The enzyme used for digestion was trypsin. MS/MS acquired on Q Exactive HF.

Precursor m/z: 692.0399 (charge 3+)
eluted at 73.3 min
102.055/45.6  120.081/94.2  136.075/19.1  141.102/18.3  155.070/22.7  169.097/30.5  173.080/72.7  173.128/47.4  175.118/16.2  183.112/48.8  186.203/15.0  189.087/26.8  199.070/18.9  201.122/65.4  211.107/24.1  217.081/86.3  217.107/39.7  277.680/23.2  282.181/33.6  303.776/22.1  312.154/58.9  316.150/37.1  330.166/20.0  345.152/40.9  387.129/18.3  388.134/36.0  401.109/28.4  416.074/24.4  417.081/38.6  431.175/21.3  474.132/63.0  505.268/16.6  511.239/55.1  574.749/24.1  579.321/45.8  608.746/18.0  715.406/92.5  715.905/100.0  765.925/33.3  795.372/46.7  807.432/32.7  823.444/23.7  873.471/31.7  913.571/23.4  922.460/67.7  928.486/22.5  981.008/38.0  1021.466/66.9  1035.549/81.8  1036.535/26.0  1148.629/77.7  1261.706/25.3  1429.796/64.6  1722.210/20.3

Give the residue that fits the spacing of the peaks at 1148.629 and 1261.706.
Gap 113.077: leucine or isoleucine (L/I), residue mass 113.084.

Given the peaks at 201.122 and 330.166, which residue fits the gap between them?
The two peaks differ by 129.044; this matches glutamate (E), residue mass 129.043.

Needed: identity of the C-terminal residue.
Arginine [R].

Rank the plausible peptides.
  ISEVDTPALLIDLDKFER [99%]

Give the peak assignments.
imm E = 102.055, imm F = 120.081, int. PA-CO = 141.102, int. PA = 169.097, a(2) = 173.128, y(1) = 175.118, b(2)-H2O = 183.112, int. SE-CO = 189.087, int. SE-H2O = 199.070, b(2) = 201.122, int. SE = 217.081, int. PAL = 282.181, b(3)-H2O = 312.154, int. SEV = 316.150, b(3) = 330.166, int. SEVD = 431.175, y(4) = 579.321, y(12)(2+) = 715.406, y(12)(2+) iso1 = 715.905, y(13)(2+) = 765.925, b(8)-H2O = 795.372, y(6) = 807.432, y(14)(2+) = 823.444, y(7) = 922.460, y(16)-H2O(2+) = 928.486, y(17)(2+) = 981.008, y(8) = 1035.549, y(9) = 1148.629, y(10) = 1261.706, y(12) = 1429.796

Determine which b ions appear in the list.
b2 and b3.

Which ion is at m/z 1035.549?
The annotation at m/z 1035.549 is y(8), which stands for the last 8 residues (IDLDKFER), charge 1+.

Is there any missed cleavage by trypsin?
The count is 1, after K15.

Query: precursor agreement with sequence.
The calculated value is m/z 692.0404, and the resulting error is -0.7 ppm.